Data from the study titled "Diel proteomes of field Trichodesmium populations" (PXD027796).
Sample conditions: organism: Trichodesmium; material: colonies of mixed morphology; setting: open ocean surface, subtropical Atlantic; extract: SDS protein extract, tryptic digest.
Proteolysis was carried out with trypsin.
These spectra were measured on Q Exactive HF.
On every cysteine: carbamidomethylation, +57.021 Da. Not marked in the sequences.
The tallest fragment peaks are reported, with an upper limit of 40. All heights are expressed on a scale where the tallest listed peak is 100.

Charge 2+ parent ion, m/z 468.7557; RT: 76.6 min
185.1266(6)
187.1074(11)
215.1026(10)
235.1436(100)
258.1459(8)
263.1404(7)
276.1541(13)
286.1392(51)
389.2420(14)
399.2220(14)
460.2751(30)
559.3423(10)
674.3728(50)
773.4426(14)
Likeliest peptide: YVDVALEK [99%]
Elemental formula: C43H69N9O14
Precursor error: +0.5 ppm
Explained intensity: 100%
Bond coverage: 6 of 7
Matched peaks: 235.1436: a2; 286.1392: internal-DVA; 674.3728: y6; 460.2751: y4; 399.2220: internal-DVAL; 773.4426: y7; 389.2420: y3; 276.1541: y2; 187.1074: internal-VD-CO; 559.3423: y5; 215.1026: internal-VD; 258.1459: y2-H2O; 263.1404: b2; 185.1266: internal-AL